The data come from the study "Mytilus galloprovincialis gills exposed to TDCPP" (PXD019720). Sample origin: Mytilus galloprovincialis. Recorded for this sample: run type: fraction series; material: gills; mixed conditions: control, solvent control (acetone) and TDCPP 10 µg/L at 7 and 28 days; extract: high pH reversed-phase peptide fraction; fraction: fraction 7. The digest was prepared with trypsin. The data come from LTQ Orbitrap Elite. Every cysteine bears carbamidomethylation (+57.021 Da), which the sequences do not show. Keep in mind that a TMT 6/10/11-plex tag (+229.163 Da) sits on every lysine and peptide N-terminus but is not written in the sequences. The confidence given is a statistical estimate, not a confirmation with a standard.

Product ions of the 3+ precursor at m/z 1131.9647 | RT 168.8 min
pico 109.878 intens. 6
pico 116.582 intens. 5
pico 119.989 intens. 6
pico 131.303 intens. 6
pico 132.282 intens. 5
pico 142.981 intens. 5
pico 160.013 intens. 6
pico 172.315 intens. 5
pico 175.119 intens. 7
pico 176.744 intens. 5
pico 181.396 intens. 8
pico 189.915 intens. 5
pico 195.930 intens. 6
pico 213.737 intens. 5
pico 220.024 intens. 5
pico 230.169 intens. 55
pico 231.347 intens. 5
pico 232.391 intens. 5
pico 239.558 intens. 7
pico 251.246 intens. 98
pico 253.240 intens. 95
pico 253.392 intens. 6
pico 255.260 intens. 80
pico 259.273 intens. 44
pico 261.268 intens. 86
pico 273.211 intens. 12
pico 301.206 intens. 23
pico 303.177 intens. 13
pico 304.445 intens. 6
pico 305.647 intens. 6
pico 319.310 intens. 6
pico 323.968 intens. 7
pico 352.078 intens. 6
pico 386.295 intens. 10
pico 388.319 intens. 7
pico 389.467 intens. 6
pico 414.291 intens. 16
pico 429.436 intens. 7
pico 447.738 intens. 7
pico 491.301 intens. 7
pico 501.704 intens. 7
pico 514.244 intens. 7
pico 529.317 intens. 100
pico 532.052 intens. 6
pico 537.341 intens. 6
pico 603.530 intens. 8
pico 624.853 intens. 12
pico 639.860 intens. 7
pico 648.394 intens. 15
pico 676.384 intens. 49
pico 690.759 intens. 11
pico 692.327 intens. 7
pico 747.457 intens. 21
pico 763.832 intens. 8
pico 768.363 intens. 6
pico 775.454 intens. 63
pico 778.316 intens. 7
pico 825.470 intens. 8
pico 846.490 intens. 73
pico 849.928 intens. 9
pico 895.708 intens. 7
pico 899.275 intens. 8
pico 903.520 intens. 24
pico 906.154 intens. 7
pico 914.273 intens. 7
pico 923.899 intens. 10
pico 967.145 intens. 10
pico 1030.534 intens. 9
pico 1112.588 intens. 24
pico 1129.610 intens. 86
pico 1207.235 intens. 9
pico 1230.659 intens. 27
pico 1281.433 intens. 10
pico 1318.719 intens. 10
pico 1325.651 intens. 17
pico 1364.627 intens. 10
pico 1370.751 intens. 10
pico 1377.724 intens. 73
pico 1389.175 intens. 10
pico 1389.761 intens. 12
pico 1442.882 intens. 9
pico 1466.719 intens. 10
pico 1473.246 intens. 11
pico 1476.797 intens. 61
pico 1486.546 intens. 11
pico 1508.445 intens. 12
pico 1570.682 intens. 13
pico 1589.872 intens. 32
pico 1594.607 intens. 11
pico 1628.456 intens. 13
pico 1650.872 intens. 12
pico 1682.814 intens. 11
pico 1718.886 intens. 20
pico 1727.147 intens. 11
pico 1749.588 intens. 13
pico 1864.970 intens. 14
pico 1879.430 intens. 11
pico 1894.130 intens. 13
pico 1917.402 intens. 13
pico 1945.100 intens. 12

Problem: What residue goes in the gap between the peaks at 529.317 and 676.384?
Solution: The peaks are 147.067 apart, matching phenylalanine (F) with residue mass 147.068.

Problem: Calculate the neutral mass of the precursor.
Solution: M = (m/z − 1.00728) × 3 = 3392.872 Da.

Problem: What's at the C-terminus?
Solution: Arginine (R)

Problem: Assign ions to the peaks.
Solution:
175.119 → y1 +R
303.177 → y2 +Q
903.520 → y6
1129.610 → y8 +PE
1230.659 → y9 +T
1377.724 → y10 +F
1476.797 → y11 +V
1589.872 → y12 +L
301.206 → b1 +A
414.291 → b2 +L
529.317 → b3 +D
676.384 → b4 +F
775.454 → b5 +V
846.490 → b6 +A
1112.588 → y8-NH3
273.211 → a1
386.295 → a2
648.394 → a4
747.457 → a5
230.169 → cleaved tag

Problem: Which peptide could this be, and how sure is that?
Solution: ALDFVAPGNGKFELVFTPEGGKEQR
Chance of being right: 99%

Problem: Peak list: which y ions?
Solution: y1, y2, y6, y8, y9, y10, y11 and y12.

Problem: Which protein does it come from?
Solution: Isocitrate dehydrogenase [NADP] (I1VYX6), residues 179 to 203; it is shared, with other genes numbering 3.

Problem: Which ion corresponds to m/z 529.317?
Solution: At m/z 529.317 the ion is b3, which denotes the first 3 residues (ALD), charge 1+.